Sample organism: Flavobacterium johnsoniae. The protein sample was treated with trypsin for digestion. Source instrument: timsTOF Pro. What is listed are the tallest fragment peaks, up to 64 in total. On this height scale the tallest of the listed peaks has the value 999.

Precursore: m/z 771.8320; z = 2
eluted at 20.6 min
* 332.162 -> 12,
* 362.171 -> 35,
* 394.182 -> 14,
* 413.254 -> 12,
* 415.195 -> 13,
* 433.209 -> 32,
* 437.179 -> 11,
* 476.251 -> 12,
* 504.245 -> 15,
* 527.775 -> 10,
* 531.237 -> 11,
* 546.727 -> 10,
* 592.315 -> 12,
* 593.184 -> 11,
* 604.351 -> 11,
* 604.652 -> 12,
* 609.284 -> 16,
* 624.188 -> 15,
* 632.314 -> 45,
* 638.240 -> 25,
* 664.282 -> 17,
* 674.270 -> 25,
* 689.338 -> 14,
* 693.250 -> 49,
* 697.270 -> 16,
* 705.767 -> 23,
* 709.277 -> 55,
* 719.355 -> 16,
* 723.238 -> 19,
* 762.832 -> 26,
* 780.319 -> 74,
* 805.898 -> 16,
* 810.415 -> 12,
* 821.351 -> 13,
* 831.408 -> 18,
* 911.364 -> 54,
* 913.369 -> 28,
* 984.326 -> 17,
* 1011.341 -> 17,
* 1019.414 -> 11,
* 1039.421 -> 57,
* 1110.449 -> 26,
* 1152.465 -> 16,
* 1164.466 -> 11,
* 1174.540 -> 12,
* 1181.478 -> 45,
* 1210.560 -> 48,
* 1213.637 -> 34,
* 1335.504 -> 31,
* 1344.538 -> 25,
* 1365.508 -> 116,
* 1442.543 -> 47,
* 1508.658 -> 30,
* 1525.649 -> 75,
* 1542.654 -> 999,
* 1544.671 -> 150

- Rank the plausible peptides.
  TPYAAQMAAEDC(+57.02)SK
Estimated probability: 0.99
Competing matches: none found

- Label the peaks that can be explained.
  int PYA = 332.16 | b3 = 362.17 | y3 = 394.18 | b4-H2O = 415.20 | b4 = 433.21 | a5 = 476.25 | b5 = 504.25 | y10-H2O^2+ = 546.73 | b6 = 632.31 | y5 = 638.24 | y6 = 709.28 | parent-H2O^2+ = 762.83 | y7 = 780.32 | y8 = 911.36 | y9 = 1039.42 | y10 = 1110.45 | y11-NH3 = 1164.47 | y11 = 1181.48 | y12 = 1344.54 | parent = 1542.65